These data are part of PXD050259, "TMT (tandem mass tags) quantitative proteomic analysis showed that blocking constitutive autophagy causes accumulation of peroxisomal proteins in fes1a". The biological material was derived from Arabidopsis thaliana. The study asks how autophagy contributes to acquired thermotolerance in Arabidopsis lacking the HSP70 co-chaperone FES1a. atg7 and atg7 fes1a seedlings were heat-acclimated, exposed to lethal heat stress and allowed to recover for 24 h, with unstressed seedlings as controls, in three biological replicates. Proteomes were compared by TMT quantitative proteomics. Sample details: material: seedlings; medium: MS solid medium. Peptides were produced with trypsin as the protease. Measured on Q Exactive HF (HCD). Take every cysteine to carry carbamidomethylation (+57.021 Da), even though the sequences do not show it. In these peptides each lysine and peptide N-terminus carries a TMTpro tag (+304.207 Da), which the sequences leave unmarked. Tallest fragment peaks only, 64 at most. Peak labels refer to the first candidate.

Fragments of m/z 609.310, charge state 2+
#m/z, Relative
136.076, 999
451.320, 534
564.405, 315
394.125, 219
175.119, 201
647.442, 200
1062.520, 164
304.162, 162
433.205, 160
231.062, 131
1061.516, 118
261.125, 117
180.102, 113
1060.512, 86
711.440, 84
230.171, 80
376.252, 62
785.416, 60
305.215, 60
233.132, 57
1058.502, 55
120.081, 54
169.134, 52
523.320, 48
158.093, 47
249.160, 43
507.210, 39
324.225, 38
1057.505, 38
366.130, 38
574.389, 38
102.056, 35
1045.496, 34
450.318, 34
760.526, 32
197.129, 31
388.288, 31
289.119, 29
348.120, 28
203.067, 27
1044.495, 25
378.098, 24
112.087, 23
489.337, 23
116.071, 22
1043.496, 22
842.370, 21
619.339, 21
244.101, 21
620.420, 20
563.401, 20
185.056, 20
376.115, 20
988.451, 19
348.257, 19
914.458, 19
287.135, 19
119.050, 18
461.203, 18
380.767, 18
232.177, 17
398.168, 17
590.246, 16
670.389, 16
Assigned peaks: 102.056 Imm-E; 112.087 Imm-R-17; 120.081 Imm-F; 158.093 y1-17; 175.119 y1; 287.135 y2-17; 304.162 y2; 305.215 intact tag; 348.257 a1; 376.252 b1; 433.205 y3; 523.320 b2; 670.389 b3; 785.416 b4; 842.370 y6; 914.458 b5; 1043.496 b6; 1044.495 b6 isotope
Interpretation: AFFDEER, probability 99%
Modified residues: only the fixed ones
Formula: C49[13C]7H81N11[15N]2O17
Intensity explained: 20%
Cleavages seen: 6 of 6
Measured neutral mass: 1216.605 Da